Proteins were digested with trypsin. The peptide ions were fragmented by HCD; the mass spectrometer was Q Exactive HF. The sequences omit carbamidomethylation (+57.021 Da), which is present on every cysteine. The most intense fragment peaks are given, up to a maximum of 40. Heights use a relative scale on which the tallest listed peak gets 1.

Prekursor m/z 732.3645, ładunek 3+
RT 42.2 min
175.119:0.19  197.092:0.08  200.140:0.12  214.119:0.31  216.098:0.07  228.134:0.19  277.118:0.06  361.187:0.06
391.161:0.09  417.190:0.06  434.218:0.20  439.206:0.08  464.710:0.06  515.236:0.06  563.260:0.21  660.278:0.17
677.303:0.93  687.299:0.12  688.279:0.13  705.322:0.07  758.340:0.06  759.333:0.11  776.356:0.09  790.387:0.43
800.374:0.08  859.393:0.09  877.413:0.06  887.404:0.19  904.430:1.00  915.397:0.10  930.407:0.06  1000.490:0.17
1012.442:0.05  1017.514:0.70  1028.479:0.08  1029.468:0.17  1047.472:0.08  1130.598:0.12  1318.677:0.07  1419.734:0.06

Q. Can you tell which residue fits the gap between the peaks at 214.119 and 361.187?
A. The gap amounts to 147.068; the matching residue is phenylalanine (F) at residue mass 147.068.

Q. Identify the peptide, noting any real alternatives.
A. VNFENTATSTILNINECVR (prob. 99%)

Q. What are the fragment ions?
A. 175.119 is y1, 197.092 is b2-NH3, 200.140 is int LN-CO, 214.119 is b2, 216.098 is int NT, 228.134 is int LN, 277.118 is int FE, 361.187 is b3, 391.161 is int NFE, 417.190 is y3-NH3, 434.218 is y3, 563.260 is y4, 660.278 is y5-NH3, 677.303 is y5, 705.322 is b6, 758.340 is b7-H2O, 759.333 is b7-NH3, 776.356 is b7, 790.387 is y6, 859.393 is b8-H2O, 887.404 is y7-NH3, 904.430 is y7, 1000.490 is y8-NH3, 1017.514 is y8, 1047.472 is b10-H2O, 1130.598 is y9, 1318.677 is y11, 1419.734 is y12